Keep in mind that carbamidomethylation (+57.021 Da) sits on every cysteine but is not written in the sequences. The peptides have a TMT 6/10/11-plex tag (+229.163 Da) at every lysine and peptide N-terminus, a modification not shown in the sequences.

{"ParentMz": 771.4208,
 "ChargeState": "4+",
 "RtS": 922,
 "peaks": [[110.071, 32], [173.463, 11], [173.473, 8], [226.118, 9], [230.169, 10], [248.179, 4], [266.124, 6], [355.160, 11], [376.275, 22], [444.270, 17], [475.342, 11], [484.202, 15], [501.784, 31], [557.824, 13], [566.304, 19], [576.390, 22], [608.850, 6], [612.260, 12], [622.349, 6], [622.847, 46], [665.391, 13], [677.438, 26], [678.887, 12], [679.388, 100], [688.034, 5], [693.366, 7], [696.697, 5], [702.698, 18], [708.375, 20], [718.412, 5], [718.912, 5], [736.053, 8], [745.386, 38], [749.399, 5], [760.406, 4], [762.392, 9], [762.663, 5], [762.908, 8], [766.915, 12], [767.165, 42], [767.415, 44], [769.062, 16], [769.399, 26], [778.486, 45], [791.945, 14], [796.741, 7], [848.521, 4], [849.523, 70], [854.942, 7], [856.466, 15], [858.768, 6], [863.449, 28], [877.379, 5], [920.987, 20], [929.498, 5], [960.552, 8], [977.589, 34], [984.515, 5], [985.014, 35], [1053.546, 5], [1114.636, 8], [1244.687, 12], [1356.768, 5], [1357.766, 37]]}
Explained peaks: H immonium (110.07), int PQ (226.12), cleaved tag (230.17), int QH (266.12), int PQE (355.16), y1 (376.28), b4++ (444.27), y2 (475.34), int PQEE (484.20), b5++ (501.78), y8++ (557.82), b6++ (566.30), y3 (576.39), int PQEEQ (612.26), b7++ (622.85), y4 (677.44), b8++ (679.39), b14+++ (702.70), b9-H2O++ (718.91), b15+++ (745.39), prec-H2O++++ (766.92), prec-NH3++++ (767.17), prec-NH3++++ iso1 (767.42), b16+++ (769.06), b16+++ iso1 (769.40), y5 (778.49), b10++ (791.95), y6 (849.52), y13-NH3++ (854.94), b11++ (856.47), y13++ (863.45), b12++ (920.99), y7-NH3 (960.55), y7 (977.59), b13++ (985.01), b14++ (1053.55), y8 (1114.64), b7 (1244.69), b8 (1357.77)
First choice: ANKDDELIPQEEQHQATTTVK (confident, 99%)
Chemical formula: C124[13C]12H223N32[15N]3O45
Calculated mass: 3081.6551 Da
Error: -0.3 ppm
Intensity explained: 84%
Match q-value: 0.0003
Protein's organism: Chaetomium thermophilum
Neutral mass: 3081.654 Da

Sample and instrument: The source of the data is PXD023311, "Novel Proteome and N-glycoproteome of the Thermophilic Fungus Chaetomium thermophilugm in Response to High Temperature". Species of origin: Thermochaetoides thermophila. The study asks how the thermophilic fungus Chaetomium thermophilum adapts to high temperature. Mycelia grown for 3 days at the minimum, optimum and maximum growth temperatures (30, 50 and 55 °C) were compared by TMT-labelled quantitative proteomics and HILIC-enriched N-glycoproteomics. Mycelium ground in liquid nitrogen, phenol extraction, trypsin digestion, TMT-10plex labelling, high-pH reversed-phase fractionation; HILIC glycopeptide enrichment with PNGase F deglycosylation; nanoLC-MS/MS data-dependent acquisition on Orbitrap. Sample conditions: strain: CGMCC 3.17990; material: mycelium; medium: CCM medium; time: 3 days growth; temperature: 30, 50 and 55 °C mixed in one TMT set; fraction: 6. Protein digestion was performed with trypsin. Instrument: Q Exactive Plus; fragmentation: HCD.